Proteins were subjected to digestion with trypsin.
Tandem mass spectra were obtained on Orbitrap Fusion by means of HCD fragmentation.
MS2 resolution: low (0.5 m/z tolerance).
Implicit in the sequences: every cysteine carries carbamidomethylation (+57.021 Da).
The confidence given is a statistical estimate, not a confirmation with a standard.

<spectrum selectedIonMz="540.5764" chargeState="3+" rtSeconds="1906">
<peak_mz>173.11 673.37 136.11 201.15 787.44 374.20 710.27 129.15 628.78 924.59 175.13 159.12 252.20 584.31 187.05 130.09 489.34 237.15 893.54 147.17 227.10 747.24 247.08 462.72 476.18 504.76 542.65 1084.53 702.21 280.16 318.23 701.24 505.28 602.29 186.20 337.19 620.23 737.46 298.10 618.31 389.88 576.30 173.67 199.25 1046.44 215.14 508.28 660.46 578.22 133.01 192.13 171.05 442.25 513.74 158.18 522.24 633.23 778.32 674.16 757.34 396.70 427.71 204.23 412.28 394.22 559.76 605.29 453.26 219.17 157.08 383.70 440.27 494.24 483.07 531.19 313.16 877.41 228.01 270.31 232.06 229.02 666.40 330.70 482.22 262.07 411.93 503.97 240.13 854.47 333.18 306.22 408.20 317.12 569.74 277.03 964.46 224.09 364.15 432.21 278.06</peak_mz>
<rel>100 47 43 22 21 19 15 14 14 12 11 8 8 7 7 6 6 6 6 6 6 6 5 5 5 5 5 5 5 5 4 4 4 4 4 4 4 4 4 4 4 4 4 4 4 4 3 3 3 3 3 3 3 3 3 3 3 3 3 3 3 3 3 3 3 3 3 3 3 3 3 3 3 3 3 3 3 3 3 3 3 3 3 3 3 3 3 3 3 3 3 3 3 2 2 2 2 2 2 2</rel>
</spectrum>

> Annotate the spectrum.
y1 +R at 175.13, y3^2 +AA at 159.12, y4 +G at 374.20, y5 +D at 489.34, y6 +S at 576.30, y7 +P at 673.37, y8 +N at 787.44, y9 +H at 924.59, y10 +C at 1084.53, y12^2 +TA at 628.78, y13^2 +Y at 710.27, b2 +SL at 201.15, b3 +Y at 364.15, a2 at 173.11, imm Y at 136.11

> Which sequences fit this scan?
  SLYTACHNPSDGAAR [very strong]

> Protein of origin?
Alcohol dehydrogenase 4 (AB1Y20_022917, A0AB34JDT8), residues 226 to 240.

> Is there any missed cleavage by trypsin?
The peptide contains none.

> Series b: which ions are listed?
b2 and b3.

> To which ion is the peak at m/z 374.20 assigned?
That's y4 at m/z 374.20, in other words the last 4 residues (GAAR), charge 1+.